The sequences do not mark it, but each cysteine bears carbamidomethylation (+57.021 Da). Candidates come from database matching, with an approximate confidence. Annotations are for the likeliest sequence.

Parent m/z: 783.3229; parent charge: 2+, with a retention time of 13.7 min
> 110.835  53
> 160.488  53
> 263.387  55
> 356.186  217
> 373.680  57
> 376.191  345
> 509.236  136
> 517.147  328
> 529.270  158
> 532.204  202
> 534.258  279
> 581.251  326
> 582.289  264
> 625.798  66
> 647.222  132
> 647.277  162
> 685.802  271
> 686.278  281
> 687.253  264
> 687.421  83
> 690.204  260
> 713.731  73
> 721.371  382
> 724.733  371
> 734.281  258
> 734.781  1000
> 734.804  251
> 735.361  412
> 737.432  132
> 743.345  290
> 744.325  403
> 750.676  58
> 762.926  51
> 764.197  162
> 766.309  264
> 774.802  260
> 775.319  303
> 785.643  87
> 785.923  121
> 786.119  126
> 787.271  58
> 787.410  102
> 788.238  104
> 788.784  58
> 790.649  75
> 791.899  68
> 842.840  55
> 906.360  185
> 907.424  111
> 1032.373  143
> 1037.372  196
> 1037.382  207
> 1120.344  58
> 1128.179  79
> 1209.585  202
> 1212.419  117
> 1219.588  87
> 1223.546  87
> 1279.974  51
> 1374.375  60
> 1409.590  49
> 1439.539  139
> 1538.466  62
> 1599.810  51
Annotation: 376.191 = y3; 534.258 = y5; 687.253 = b12-H2O 2+; 774.802 = prec-NH3 2+; 1037.372 = y8; 529.270 = b5; 1032.373 = b8
Peptide candidates:
#1 KVEGDMY(ph)ESANSR	very likely, 90%
Modified residues: phosphorylation on Y7
Molecular formula: C60H97N18O27PS
Theoretical neutral mass: 1564.6229 Da
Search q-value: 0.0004
Order not shown by the fragments: K1-D5, M6-E8, S9-A10, N11-R13

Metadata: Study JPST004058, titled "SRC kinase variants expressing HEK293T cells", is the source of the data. The analysed material came from Homo sapiens. Sample conditions: strain: HEK293T; material: cell lysate; extract: TiO2 phosphopeptide enrichment. For digestion, trypsin was used.